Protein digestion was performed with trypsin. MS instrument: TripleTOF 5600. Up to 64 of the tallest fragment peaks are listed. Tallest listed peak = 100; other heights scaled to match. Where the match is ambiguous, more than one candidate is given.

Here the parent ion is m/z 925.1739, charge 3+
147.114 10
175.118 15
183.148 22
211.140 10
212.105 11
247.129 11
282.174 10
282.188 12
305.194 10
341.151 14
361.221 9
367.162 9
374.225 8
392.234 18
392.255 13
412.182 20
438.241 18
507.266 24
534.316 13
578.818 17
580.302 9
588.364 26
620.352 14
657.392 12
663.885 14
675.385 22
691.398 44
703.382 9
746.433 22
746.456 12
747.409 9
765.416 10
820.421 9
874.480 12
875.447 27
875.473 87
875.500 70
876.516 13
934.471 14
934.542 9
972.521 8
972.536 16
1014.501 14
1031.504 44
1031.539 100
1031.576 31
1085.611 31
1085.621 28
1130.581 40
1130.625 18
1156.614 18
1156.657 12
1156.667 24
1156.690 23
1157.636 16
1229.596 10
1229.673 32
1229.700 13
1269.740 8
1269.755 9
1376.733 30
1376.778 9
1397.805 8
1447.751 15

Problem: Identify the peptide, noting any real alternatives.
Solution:
#1 [iTRAQ8plex]-SPVSAEPLALGAFVVPNEAIGFQR - 0.99

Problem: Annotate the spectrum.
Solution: 175.118 y1, 412.182 int. PNEA, 507.266 y4, 588.364 b3, 620.352 y5, 657.392 b4-H2O, 675.385 b4, 691.398 y6, 746.433 b5, 820.421 y7, 875.473 b6, 934.471 y8, 972.536 b7, 1014.501 y9-NH3, 1031.539 y9, 1085.611 b8, 1130.581 y10, 1156.657 b9, 1229.673 y11, 1269.740 b10, 1376.733 y12, 1397.805 b12, 1447.751 y13

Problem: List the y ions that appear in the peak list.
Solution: y1, y4, y5, y6, y7, y8, y9, y10, y11, y12 and y13.

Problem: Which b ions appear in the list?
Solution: b3, b4, b5, b6, b7, b8, b9, b10 and b12.